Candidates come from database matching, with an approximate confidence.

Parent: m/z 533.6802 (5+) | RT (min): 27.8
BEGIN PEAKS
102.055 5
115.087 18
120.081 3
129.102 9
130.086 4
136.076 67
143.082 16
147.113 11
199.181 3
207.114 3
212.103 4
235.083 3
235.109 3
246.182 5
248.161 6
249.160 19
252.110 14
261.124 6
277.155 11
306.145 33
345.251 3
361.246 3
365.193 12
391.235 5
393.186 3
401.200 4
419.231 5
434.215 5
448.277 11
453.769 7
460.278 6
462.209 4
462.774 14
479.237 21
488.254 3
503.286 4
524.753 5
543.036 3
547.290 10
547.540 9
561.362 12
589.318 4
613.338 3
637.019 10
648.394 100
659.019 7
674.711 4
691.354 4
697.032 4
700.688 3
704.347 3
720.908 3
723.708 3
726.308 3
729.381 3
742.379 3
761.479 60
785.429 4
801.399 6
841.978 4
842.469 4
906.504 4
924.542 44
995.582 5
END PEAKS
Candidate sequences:
1. NHLNPNYELEKLREIPDEDVVK (99%)
Modified residues: none | Share of listed intensity explained: 31% | Cleavages seen: 15 of 21 | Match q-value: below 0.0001 | Protein match: Methyl-coenzyme M reductase subunit gamma (mcrG, Q6LWZ6) | Protein positions: 20-41
Peak assignments: imm Y 136.076; b4 479.237; b2 252.110; b3 365.193; y1 147.113; y1-H2O 129.102; y16+++ 659.019; y7 801.399; y4 460.278; imm E 102.055; y2 246.182; y5 589.318; y14++ 841.978; y1-NH3 130.086; y13++ 785.429; b4-NH3 462.209; y17+++ 697.032; y7++ 401.200; y3 345.251; b2-NH3 235.083; y6 704.347; y12++ 720.908; y18+++ 729.381
Another precursor seems to contribute: AAYLSISITK (2+), giving b2 143.082; y2 248.161; b3 306.145; y3 361.246; b4 419.231; y4 448.277; y5 561.362; y6 648.394; y7 761.479; y8 924.542; y9 995.582

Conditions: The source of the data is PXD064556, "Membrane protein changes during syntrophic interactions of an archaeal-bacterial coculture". The study's record names Nitratidesulfovibrio vulgaris str. Hildenborough and Methanococcus maripaludis S2. The sample: treatment: monoculture; material: whole cells; medium: CCMA medium, anaerobic, 37 °C; time: stationary phase. Digestion protease: trypsin. Acquired on Orbitrap Exploris 480 with HCD.